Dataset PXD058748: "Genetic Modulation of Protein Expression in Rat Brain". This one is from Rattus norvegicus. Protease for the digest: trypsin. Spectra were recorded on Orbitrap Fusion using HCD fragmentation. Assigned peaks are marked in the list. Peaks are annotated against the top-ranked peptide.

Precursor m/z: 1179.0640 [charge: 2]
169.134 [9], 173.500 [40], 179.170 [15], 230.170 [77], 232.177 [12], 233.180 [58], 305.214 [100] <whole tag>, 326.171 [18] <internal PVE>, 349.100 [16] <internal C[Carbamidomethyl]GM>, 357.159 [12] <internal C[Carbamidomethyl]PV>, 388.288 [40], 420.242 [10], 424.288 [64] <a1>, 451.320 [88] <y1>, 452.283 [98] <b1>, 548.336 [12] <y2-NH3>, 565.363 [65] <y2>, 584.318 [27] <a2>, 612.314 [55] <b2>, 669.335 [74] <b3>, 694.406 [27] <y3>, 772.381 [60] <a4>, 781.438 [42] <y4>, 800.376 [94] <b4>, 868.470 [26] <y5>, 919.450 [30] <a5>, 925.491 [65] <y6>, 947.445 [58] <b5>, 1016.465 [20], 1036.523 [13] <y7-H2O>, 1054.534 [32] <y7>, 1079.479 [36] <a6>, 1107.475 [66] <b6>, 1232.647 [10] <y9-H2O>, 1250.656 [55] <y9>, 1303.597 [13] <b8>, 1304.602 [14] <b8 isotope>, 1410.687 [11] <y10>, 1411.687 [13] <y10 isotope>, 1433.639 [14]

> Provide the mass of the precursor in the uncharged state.
2356.113 Da; that is (m/z − 1.00728) times 2.

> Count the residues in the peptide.
Its length is 15 residues.

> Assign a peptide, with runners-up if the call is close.
* [TMTpro]-FC[Carbamidomethyl]GMFC[Carbamidomethyl]PVEGSSENK[TMTpro]: 99%